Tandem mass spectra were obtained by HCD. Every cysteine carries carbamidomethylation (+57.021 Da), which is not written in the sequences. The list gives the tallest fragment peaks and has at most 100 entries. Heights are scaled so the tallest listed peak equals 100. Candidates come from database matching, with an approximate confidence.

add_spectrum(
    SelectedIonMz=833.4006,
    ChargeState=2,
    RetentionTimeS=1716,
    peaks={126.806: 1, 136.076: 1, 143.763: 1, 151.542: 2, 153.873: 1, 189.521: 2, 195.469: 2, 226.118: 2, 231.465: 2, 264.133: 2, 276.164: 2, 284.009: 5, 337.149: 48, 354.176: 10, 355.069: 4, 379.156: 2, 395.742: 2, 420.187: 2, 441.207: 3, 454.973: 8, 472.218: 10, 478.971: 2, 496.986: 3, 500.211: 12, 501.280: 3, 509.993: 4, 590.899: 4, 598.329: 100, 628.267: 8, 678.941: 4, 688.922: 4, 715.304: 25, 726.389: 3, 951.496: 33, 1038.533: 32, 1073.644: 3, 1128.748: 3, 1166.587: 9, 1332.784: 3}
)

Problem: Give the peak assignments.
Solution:
136.076: imm Y
226.118: PQ internal
276.164: y2
337.149: b3
354.176: PQQ internal
420.187: QYQ internal
441.207: QSPQ internal
472.218: a4
500.211: b4
501.280: y4
598.329: y5
628.267: b5
715.304: b6
726.389: y6
951.496: y8
1038.533: y9
1166.587: y10

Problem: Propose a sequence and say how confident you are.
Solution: [-17.0265]-QPQYQSPQQPPQTR
Confidence: 0.99

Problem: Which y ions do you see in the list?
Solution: y2, y4, y5, y6, y8, y9 and y10.

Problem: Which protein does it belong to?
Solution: YTH domain-containing family protein 1 (YTHDF1, Q9BYJ9), residues 314 to 327.

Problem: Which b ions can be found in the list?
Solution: b3, b4, b5 and b6.